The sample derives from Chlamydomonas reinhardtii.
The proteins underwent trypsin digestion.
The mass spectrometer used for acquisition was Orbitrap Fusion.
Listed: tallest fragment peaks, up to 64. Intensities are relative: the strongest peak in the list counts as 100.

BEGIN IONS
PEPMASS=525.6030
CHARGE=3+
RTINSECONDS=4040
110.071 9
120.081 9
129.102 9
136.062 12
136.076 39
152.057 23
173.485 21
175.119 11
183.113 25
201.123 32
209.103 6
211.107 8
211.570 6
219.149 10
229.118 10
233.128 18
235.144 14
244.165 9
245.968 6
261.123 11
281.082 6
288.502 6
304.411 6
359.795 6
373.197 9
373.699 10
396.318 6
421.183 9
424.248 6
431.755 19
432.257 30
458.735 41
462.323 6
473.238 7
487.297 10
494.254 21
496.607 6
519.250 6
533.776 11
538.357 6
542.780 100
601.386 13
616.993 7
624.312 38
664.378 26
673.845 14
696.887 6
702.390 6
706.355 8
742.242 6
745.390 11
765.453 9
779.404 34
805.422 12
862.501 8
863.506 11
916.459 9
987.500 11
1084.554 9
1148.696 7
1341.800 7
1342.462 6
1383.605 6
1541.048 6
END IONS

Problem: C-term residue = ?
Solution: Residue: arginine (R).

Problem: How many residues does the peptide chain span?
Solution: Residues: 14.

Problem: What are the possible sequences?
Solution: EVVYPAHDTGAFIR
Reliability: almost certain, 99%
Also possible: none close

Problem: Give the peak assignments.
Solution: y1 = 175.12, y6 = 664.38, y7 = 779.40, y8 = 916.46, y8++ = 458.74, y9 = 987.50, y9++ = 494.25, y10 = 1084.55, y10++ = 542.78, y11++ = 624.31, y12++ = 673.85, b2 = 229.12, y10-H2O++ = 533.78, b2-H2O = 211.11, b4-H2O = 473.24, a2 = 201.12, int(AH) = 209.10, int(YP-CO) = 233.13, int(YP) = 261.12, int(PAHD) = 421.18, H immonium = 110.07, F immonium = 120.08, Y immonium = 136.08

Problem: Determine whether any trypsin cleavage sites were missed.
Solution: There are none.

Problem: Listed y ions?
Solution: y1, y6, y7, y8, y9, y10, y11 and y12.

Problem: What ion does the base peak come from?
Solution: It is y10++ at m/z 542.780: the last 10 residues (PAHDTGAFIR), charge 2+.